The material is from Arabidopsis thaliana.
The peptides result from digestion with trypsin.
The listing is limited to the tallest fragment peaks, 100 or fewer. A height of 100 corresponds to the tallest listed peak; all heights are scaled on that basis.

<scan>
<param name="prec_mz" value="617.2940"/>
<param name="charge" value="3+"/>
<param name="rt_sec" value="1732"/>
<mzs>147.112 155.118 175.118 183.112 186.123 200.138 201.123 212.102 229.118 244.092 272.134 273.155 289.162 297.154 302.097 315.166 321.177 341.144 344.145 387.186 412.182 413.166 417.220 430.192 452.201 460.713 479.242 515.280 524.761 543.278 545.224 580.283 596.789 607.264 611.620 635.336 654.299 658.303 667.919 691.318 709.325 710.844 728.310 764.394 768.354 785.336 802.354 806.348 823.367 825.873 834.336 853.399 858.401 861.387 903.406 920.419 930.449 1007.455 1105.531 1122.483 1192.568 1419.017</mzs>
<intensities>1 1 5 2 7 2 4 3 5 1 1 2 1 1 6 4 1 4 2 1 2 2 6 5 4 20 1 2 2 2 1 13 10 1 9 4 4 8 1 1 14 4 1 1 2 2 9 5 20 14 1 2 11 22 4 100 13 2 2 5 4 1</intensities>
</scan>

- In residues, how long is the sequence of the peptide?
  The peptide has 16 residues.

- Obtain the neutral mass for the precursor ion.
  The calculation (m/z − 1.00728) × 3 returns 1848.860 Da.

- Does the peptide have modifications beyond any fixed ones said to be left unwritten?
  The answer is no.

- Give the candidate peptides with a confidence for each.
  KADDLDSGKPNEYQNR
Assignment confidence: 99%

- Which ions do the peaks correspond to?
  - y1, 175.12
- b2-17, 183.11
- int GK, 186.12
- b2, 200.14
- int DL-28, 201.12
- int PN, 212.10
- int DL, 229.12
- int NE, 244.09
- y2-17, 272.13
- int SGK, 273.16
- y2, 289.16
- b3-18, 297.15
- int ADD, 302.10
- b3, 315.17
- int PNE, 341.14
- int DDL, 344.15
- b4-17, 413.17
- y3, 417.22
- b4, 430.19
- y7-17(2+), 452.20
- y7(2+), 460.71
- a5, 515.28
- y8(2+), 524.76
- b5, 543.28
- y4, 580.28
- y10(2+), 596.79
- prec-17(3+), 611.62
- y11(2+), 654.30
- b6, 658.30
- y5-18, 691.32
- y5, 709.33
- y12(2+), 710.84
- b7-17, 728.31
- y13(2+), 768.35
- b8-17, 785.34
- b8, 802.35
- y6-17, 806.35
- y6, 823.37
- y14(2+), 825.87
- y15(2+), 861.39
- y7, 920.42
- b9, 930.45
- y9, 1105.53
- y10, 1192.57

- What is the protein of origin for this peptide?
  CBF1-interacting co-repressor CIR N-terminal domain-containing protein (AN1_LOCUS10939, A0A654F1U4), residues 378 to 393.

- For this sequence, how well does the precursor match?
  Calculated m/z: 617.2940; error: 0.0 ppm.